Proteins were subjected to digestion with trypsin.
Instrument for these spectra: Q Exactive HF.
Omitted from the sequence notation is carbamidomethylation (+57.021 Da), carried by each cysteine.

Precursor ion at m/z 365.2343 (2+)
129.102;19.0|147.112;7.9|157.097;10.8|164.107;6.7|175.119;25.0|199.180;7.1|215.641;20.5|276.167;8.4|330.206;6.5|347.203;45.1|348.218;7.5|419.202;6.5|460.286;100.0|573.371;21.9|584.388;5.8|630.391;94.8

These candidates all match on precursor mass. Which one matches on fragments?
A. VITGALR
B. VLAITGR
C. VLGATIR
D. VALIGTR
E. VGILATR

VGILATR, choice E. b and y ions that find a matching peak: 2 for A, 2 for B, 3 for C, 3 for D and 7 for E.

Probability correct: 0.98
Ions assigned:
  175.119 y1
  276.167 y2
  347.203 y3
  460.286 y4
  573.371 y5
  630.391 y6
  157.097 b2
  129.102 a2